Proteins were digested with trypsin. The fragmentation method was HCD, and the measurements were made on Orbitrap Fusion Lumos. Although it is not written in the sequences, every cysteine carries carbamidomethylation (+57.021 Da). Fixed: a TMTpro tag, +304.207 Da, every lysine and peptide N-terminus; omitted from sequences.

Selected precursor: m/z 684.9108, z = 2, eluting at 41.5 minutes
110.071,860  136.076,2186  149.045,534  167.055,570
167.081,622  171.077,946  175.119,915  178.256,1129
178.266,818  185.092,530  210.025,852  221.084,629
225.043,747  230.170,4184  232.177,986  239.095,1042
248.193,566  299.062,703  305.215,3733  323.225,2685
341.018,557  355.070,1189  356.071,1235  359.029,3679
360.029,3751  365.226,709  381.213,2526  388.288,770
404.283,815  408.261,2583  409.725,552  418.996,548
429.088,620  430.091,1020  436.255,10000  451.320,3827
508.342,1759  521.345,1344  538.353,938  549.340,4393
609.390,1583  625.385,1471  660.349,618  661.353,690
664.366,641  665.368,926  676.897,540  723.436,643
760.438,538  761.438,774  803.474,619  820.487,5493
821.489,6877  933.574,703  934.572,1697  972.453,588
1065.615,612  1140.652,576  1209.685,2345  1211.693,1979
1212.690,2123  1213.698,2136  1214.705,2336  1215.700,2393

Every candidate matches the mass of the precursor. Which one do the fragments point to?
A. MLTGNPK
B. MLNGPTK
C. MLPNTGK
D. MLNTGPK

Which one? C, MLPNTGK.

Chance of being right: 99%
Explained peaks:
- whole tag, 305.215
- a1, 408.261
- b1, 436.255
- y1, 451.320
- y2, 508.342
- a2, 521.345
- b2, 549.340
- y3, 609.390
- y4, 723.436
- b4, 760.438
- y5, 820.487
- y6, 933.574